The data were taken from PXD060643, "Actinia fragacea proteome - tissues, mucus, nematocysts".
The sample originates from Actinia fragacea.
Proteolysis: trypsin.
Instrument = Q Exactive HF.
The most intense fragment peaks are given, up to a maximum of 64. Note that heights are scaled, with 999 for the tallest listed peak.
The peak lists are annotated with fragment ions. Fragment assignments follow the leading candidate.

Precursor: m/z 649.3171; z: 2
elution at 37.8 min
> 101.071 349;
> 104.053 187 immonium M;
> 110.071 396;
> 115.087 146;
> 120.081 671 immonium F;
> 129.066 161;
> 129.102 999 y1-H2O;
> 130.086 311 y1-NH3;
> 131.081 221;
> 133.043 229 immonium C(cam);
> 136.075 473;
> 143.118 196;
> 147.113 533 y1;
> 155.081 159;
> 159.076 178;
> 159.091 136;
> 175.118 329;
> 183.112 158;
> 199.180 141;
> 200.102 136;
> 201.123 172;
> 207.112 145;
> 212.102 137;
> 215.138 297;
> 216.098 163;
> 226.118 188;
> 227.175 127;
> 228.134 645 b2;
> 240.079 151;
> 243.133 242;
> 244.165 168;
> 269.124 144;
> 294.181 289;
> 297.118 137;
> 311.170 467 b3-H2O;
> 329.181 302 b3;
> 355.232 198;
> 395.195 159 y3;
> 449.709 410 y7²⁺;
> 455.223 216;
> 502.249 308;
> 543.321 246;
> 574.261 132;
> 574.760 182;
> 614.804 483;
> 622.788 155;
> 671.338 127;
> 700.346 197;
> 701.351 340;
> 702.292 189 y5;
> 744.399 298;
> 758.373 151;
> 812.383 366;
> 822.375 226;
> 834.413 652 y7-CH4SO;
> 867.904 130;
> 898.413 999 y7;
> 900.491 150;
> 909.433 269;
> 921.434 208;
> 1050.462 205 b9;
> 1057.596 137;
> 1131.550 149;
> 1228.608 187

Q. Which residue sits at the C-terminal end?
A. Lysine, written K.

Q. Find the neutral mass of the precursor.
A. Multiplying (m/z − 1.00728) by 2 gives a neutral mass of 1296.620 Da.

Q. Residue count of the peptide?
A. 11 residues long.

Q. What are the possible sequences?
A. LNTAPVC[Carbamidomethyl]FM[Oxidation]TK [0.99]

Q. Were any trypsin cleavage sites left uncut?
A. Zero.

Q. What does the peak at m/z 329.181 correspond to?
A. That peak, m/z 329.181, is b3: the first 3 residues (LNT), charge 1+.